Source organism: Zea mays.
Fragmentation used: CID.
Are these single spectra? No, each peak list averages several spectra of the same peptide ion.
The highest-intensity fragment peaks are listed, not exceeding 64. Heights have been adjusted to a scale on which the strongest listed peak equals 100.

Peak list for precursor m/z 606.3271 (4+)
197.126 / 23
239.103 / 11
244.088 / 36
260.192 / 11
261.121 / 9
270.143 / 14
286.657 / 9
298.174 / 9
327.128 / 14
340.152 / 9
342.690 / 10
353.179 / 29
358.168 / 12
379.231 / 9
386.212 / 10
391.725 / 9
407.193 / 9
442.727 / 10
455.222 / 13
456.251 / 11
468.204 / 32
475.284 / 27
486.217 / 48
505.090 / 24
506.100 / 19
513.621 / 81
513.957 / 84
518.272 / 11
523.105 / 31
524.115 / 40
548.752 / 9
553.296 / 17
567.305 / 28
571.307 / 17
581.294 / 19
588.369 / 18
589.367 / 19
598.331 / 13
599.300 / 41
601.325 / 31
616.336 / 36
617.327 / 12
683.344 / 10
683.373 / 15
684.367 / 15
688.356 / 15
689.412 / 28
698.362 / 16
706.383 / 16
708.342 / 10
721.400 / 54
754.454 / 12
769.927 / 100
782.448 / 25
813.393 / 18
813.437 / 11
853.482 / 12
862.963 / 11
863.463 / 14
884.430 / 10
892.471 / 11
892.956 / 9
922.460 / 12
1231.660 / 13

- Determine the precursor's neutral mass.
  2421.279 Da, which is the difference m/z − 1.00728 multiplied by 4.

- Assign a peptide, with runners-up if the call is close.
  EIQDIVDAPPLPVLSFSPNKDK (0.99)

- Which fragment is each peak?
  197.126 [internal PV], 244.088 [internal QD], 353.179 [b3-H2O], 358.168 [internal NKD], 379.231 [internal APPL], 455.222 [internal PNKD], 468.204 [b4-H2O], 486.217 [b4], 513.621 [y14 3+], 513.957 [y14 3+ 13C], 518.272 [y9 2+], 571.307 [a5], 581.294 [b5-H2O], 599.300 [b5], 601.325 [y5], 616.336 [y11 2+], 688.356 [y6], 698.362 [b6], 721.400 [y13 2+], 769.927 [y14 2+], 813.393 [b7], 862.963 [y16 2+], 863.463 [y16 2+ 13C], 884.430 [b8], 922.460 [y8], 1231.660 [y11]

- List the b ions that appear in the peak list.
  b4, b5, b6, b7 and b8.

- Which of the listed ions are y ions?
  y5, y6, y8, y9, y11, y13, y14 and y16.

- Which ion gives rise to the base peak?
  At m/z 769.927 the ion is y14 2+, which denotes the last 14 residues (PPLPVLSFSPNKDK), charge 2+.